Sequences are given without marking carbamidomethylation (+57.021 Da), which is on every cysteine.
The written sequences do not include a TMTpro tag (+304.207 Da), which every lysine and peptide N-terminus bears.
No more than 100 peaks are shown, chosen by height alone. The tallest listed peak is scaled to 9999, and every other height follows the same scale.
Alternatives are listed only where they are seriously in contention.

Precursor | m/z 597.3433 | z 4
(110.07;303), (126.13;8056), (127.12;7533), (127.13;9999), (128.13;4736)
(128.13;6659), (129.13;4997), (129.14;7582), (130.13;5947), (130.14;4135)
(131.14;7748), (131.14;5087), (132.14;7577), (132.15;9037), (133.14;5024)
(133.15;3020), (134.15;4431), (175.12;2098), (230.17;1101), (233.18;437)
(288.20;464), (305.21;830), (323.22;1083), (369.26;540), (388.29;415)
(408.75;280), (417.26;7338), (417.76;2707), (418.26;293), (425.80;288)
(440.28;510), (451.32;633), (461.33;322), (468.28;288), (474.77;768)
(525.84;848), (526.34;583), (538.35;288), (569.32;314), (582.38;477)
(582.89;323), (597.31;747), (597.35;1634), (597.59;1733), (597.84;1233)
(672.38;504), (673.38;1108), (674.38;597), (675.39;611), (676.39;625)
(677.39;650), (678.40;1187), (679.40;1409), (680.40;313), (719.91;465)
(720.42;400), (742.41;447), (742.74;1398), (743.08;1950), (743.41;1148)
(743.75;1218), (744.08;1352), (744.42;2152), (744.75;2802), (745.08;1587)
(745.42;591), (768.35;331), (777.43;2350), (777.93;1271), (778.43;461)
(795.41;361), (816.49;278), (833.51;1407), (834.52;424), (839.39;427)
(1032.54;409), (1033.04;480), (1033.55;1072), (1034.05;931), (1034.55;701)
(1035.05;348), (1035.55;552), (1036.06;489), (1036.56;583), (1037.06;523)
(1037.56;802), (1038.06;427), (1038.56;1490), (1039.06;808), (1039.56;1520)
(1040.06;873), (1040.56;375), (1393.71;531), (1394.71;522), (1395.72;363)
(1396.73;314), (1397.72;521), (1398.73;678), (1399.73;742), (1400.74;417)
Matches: {"KIAELCDDPKER": 0.99}
Elemental formula: C85[13C]21H179N21[15N]6O31S; Error: -2.8 ppm; Share of listed intensity explained: 74%; Bonds covered: 8 of 11; Source protein: Vinculin (VCL, P18206); Position in protein: 417-428; Observed mass: 2385.344 Da
Ions assigned: 127.13: reporter ion; 132.15: reporter ion; 126.13: reporter ion; 131.14: reporter ion; 129.14: reporter ion; 132.14: reporter ion; 127.12: reporter ion; 417.26: y(4)++; 128.13: reporter ion; 130.13: reporter ion; 131.14: reporter ion; 133.14: reporter ion; 129.13: reporter ion; 128.13: reporter ion; 134.15: reporter ion; 130.14: reporter ion; 133.15: reporter ion; 417.76: y(4)++ isotope; 777.43: b(8)++; 175.12: y(1); 597.59: prec++++ isotope; 597.35: prec++++; 833.51: y(4); 777.93: b(8)++ isotope; 597.84: prec++++ 2nd isotope; 525.84: b(4)++; 305.21: tag ion; 474.77: y(5)++; 526.34: b(4)++ isotope; 369.26: b(1)++; 582.38: b(5)++; 719.91: b(7)++; 778.43: b(8)++ 2nd isotope; 834.52: y(4) isotope; 720.42: b(7)++ isotope; 582.89: b(5)++ isotope; 461.33: b(3)++; 418.26: y(4)++ 2nd isotope; 425.80: b(2)++; 408.75: y(4)-NH3++; 816.49: y(4)-NH3

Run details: Origin (species): Homo sapiens. The protease here was trypsin. MS/MS on Orbitrap Exploris 480, fragmentation by HCD.